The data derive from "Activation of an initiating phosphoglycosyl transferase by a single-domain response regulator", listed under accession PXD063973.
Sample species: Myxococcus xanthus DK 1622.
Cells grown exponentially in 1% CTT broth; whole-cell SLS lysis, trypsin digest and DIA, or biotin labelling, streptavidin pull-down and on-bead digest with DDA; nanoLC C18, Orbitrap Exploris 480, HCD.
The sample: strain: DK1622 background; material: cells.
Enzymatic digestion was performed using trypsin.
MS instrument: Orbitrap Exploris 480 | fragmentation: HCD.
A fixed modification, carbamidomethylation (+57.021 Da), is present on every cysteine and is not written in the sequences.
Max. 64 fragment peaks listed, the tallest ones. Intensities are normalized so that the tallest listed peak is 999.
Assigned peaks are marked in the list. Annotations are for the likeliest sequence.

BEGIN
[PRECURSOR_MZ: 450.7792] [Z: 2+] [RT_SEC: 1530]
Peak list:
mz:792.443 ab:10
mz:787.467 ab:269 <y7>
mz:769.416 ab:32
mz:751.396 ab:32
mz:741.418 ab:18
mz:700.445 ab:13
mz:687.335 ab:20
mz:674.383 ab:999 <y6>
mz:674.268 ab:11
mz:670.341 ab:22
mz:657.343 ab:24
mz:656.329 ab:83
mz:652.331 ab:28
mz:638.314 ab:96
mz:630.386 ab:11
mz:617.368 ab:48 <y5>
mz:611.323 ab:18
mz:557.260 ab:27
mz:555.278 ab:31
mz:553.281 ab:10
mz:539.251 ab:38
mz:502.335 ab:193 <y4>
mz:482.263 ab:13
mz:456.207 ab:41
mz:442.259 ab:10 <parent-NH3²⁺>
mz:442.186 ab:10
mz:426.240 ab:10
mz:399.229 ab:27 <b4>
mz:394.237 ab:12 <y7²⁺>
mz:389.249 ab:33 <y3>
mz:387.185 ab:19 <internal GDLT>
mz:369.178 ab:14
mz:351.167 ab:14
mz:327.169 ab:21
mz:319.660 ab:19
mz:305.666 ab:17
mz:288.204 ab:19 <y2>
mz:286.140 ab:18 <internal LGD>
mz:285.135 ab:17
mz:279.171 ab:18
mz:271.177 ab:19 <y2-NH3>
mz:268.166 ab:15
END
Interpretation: LLGDLTIR (very high, 99%)
Calculated monoisotopic mass: 899.5440 Da; Explained intensity: 69%; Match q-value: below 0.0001; Species: Myxococcus xanthus